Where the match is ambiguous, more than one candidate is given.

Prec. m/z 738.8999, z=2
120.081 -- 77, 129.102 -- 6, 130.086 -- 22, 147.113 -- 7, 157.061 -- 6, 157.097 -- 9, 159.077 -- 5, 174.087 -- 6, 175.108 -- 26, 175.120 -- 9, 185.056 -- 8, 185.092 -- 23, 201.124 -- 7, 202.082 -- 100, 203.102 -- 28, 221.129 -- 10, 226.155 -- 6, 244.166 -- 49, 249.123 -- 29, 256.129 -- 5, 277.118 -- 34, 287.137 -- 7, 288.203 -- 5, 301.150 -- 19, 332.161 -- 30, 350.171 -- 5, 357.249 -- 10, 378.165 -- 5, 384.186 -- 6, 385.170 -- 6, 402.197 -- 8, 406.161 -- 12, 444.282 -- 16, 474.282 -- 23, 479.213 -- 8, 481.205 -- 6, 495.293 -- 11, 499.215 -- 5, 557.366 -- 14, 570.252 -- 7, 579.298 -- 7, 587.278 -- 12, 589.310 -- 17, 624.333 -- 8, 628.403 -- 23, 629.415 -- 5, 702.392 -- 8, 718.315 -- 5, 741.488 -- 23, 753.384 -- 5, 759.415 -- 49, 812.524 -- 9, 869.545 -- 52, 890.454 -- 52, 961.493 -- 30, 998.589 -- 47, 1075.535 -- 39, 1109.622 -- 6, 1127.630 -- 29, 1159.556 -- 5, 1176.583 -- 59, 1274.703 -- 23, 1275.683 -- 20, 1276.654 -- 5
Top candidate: TTFEEGALALSLPK, probability 0.99
Modifications: none
Molecular formula: C67H109N15O22
Calculated monoisotopic mass: 1475.7872 Da
Error: -1.3 ppm
Backbone bonds with an ion: 12 of 13
Protein match: Tyrosine--tRNA ligase (tyrS, A0ABX6EF44)
Position in protein: 330-343
Residues the ladder does not order: none
What each peak is:
120.081	F immonium
129.102	y1-H2O
130.086	y1-NH3
147.113	y1
175.108	a2
185.092	b2-H2O
201.124	internal LS
203.102	b2
221.129	internal TF-CO
226.155	y2-H2O
244.166	y2
249.123	internal TF
277.118	internal FE
332.161	b3-H2O
350.171	b3
357.249	y3
378.165	internal TFE
406.161	internal FEE
444.282	y4
479.213	b4
557.366	y5
628.403	y6
741.488	y7
812.524	y8
869.545	y9
998.589	y10
1109.622	y11-H2O
1127.630	y11
1274.703	y12
Probably co-isolated: SNVTNAMGIDWLR/2 at m/z 738.87, with y1 175.120, b2 202.082, y2 288.203, b3 301.150, b4 402.197, y3 474.282, b6 587.278, y4 589.310, y5 702.392, b7 718.315, y6 759.415, y7 890.454, y8 961.493, y9 1075.535, y10 1176.583

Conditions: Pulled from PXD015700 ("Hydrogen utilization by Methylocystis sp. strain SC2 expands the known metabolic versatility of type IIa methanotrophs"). Organism of origin: Methylocystis hydrogenophila. The sample: strain: SC2; material: cells. The proteins underwent trypsin digestion. The measurements were made on Q Exactive.